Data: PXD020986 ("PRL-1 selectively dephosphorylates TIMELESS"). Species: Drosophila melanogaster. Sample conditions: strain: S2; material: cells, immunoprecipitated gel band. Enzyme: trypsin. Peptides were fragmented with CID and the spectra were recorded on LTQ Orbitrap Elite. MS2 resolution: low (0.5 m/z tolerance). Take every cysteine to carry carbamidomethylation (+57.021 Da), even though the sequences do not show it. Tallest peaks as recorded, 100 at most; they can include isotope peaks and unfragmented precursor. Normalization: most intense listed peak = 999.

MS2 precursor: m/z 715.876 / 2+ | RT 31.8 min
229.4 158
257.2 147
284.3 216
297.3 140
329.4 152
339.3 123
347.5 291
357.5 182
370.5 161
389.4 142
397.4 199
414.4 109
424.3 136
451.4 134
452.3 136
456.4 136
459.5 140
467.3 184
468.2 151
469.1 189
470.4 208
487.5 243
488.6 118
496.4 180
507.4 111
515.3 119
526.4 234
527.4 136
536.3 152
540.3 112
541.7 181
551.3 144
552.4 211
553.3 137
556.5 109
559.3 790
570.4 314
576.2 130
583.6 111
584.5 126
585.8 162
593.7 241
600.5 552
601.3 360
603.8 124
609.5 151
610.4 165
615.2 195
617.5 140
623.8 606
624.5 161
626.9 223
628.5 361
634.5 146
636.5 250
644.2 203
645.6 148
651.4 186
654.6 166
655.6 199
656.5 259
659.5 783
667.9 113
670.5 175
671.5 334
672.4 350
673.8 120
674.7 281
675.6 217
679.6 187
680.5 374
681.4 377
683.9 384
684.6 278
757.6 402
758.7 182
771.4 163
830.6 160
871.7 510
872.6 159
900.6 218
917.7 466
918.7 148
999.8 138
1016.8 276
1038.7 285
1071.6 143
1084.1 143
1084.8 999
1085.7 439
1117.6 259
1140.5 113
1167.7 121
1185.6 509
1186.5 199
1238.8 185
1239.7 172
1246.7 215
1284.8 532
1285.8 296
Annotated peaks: 347.5 (y3) | 674.7 (y6) | 830.6 (y7) | 917.7 (y8) | 459.5 (y8 2+) | 1016.8 (y9) | 1117.6 (y10) | 1246.7 (y11) | 623.8 (y11 2+) | 659.5 (y12 2+) | 757.6 (b7) | 1084.8 (b10) | 1185.6 (b11) | 1284.8 (b12) | 229.4 (y2-NH3) | 397.4 (b4-H2O) | 496.4 (b5-H2O) | 758.7 (b7 iso1) | 918.7 (y8 iso1) | 1085.7 (b10 iso1) | 1186.5 (b11 iso1) | 1285.8 (b12 iso1)
Likeliest peptide: LAETVSRPS(fo)DTVK, fairly high, 85%
Share of listed intensity explained: 33%; Backbone bonds with an ion: 10 of 12; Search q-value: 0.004; From protein: Period circadian protein (per, P07663); Residues: 534-546; Organism: Drosophila melanogaster; Neutral mass: 1429.737 Da; Order not fixed by the main ion series: P8-D10